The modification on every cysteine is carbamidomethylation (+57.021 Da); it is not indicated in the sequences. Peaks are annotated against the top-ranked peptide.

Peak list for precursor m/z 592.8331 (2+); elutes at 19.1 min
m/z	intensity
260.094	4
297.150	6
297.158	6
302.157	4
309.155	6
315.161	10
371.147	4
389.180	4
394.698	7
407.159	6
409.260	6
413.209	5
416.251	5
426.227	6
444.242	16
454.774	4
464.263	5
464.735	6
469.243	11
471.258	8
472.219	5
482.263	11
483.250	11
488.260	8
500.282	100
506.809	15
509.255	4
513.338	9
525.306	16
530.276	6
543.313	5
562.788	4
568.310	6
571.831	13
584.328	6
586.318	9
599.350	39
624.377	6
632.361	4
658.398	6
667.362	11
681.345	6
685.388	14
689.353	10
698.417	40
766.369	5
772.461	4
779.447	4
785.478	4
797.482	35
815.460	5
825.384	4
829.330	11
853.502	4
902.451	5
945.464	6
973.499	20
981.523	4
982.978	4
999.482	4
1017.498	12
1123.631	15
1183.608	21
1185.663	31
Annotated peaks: {"469.243": "b4-H2O", "482.263": "b9-H2O^2+", "483.250": "y5-NH3", "500.282": "y5", "506.809": "y10^2+", "568.310": "b5-H2O", "586.318": "b5", "599.350": "y6", "685.388": "b6", "698.417": "y7", "797.482": "y8"}
Peptide candidates:
1. [Carbamyl]-ESKVVVPAQGK (fair, 80%)
Measured neutral mass: 1183.652 Da

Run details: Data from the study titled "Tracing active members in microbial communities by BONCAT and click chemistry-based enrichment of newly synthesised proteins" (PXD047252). The study's record names Saccharomyces cerevisiae and Escherichia coli str. K-12 substr. W3110. The proteins underwent trypsin digestion. MS/MS acquired on Bruker Daltonics timsTOF series.